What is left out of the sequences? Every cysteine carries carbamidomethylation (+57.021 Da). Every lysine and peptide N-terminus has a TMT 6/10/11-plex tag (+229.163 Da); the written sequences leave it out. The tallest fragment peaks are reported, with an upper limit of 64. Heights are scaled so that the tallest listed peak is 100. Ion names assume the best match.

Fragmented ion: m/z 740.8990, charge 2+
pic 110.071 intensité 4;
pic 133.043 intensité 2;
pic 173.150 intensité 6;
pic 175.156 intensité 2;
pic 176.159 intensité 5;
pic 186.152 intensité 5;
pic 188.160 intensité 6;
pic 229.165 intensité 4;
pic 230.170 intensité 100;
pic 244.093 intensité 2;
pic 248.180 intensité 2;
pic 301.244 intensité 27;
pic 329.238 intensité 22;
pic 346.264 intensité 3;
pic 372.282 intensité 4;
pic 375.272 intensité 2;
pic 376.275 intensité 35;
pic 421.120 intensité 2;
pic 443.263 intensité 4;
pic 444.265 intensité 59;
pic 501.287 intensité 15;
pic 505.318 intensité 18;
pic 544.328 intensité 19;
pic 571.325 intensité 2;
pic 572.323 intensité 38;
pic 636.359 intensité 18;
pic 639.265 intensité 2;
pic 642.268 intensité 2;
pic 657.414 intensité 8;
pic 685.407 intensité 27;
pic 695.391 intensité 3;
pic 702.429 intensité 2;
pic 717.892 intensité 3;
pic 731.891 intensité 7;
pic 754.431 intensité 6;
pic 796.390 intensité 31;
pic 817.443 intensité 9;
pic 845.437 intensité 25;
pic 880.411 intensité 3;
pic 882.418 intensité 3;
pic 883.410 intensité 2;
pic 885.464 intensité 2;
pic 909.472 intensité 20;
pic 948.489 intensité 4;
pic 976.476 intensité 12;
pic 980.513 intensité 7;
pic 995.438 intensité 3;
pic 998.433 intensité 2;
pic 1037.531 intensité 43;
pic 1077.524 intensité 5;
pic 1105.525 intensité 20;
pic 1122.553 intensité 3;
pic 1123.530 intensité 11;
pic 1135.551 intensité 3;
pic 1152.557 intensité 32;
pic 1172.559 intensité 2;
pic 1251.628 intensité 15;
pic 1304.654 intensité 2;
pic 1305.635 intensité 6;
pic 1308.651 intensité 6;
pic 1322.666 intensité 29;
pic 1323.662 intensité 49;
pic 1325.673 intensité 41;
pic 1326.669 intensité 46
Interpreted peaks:
| m/z | ion |
|---|---|
| 133.043 | imm C(cam) |
| 230.170 | whole tag |
| 244.093 | DGA internal |
| 301.244 | a1 |
| 329.238 | b1 |
| 376.275 | y1 |
| 421.120 | CME internal |
| 444.265 | b2 |
| 501.287 | b3 |
| 505.318 | y2 |
| 544.328 | a4 |
| 572.323 | b4 |
| 636.359 | y3 |
| 657.414 | a5 |
| 685.407 | b5 |
| 731.891 | parent-H2O²⁺ |
| 796.390 | y4 |
| 817.443 | a6 |
| 845.437 | b6 |
| 909.472 | y5 |
| 948.489 | a7 |
| 976.476 | b7 |
| 980.513 | y6 |
| 1037.531 | y7 |
| 1077.524 | a8 |
| 1105.525 | b8 |
| 1152.557 | y8 |
Peptide: VDGALCMEK
Confidence: 99%
Not ruled out: none found
PTMs: only the fixed ones
Calculated monoisotopic mass: 1479.7831 Da
Intensity explained: 67%
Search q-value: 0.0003
Neutral mass: 1479.783 Da
Stretches of unproven order: none

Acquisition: Organism(s): Homo sapiens. Sample details: material: vitreous humor. Protease: trypsin. Acquisition details: instrument Orbitrap Exploris 480, fragmentation HCD.